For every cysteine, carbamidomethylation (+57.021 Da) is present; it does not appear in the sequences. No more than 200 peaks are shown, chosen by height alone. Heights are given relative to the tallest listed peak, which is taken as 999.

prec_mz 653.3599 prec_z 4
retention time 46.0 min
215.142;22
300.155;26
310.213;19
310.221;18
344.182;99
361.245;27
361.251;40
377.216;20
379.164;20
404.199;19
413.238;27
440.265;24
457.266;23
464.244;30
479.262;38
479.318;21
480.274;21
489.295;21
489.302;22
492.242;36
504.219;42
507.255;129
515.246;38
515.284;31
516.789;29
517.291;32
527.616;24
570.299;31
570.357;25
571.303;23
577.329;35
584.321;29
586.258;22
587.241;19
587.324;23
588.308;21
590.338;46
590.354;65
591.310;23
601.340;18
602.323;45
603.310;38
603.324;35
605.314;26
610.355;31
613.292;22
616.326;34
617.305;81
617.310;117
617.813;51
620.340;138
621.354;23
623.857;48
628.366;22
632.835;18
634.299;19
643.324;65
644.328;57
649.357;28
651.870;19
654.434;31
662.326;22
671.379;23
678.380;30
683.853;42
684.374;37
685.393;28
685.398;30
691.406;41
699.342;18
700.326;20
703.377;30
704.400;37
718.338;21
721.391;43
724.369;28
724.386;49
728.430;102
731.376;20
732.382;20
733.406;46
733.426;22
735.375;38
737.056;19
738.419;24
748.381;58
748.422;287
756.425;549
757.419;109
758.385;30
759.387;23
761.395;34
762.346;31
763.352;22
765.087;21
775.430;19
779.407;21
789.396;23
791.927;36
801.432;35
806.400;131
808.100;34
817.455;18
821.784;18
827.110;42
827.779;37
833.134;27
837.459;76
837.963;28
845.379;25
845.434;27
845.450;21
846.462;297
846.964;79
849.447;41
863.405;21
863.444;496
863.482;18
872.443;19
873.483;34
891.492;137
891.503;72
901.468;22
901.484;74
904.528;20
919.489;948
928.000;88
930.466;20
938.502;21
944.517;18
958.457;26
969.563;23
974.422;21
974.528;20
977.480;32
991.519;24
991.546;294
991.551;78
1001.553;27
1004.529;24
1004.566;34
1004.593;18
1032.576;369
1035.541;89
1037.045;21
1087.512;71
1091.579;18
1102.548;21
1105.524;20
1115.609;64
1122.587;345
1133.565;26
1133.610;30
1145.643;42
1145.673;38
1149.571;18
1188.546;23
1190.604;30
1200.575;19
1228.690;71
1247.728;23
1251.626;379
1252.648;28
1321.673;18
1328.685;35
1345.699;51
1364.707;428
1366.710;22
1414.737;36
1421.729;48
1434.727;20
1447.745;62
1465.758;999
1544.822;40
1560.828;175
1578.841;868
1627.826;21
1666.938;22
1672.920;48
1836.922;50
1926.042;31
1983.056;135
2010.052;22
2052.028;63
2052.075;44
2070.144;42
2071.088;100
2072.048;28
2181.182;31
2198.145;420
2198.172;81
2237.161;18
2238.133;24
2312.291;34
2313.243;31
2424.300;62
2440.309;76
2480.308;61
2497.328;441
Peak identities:
  300.155 b3
  344.182 TLE internal
  361.251 y3
  379.164 SGAY internal
  413.238 b4
  457.266 LTLE internal
  489.302 y4
  516.789 b10 2+
  517.291 b10 2+ isotope
  590.354 y5
  610.355 b6-H2O
  617.310 y11-H2O 2+
  617.813 y11-H2O 2+ isotope
  623.857 b12 2+
  628.366 b6
  685.398 b7
  691.406 y6
  724.386 y13-H2O 2+
  728.430 a8
  733.406 y20 3+
  738.419 b8-H2O
  748.422 y7
  756.425 b8
  801.432 b15-H2O 2+
  837.459 y15-H2O 2+
  837.963 y15-H2O 2+ isotope
  845.434 y8-H2O
  846.462 y15 2+
  846.964 y15 2+ isotope
  863.444 y8
  891.492 a9
  901.484 b9-H2O
  919.489 b9
  928.000 y16 2+
  974.528 y9-NH3
  991.546 y9
  1032.576 b10
  1035.541 y19 2+
  1122.587 y10
  1145.643 b11
  1228.690 b12-H2O
  1251.626 y11
  1364.707 y12
  1447.745 y13-H2O
  1465.758 y13
  1560.828 y14-H2O
  1578.841 y14
  1926.042 y17
  1983.056 y18
  2052.075 y19-H2O
  2181.182 y20-NH3
  2198.172 y20
  2440.309 y22
  2480.308 y23-NH3
  2497.328 y23
Possible identities: {"LGELKSGAYLLTLEMKDGTTQTIK": 0.99}
Mods: none
Chemical formula: C115H196N28O38S
Precursor error: +4.5 ppm
Explained intensity: 64%
Bonds covered: 21 of 23
From protein: T9SS C-terminal target domain-containing protein (D1632_13485, A0A3M7L789)
Organism: Chryseobacterium nematophagum
Precursor neutral mass: 2609.410 Da

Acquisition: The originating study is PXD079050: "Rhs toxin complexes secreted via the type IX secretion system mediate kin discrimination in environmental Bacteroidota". Sample source (organism): Chryseobacterium nematophagum. Sample conditions: material: culture supernatant (secreted proteins); genotype: wild type; time: overnight culture; extract: TCA precipitation. Proteolysis was carried out with trypsin. Measured on timsTOF HT.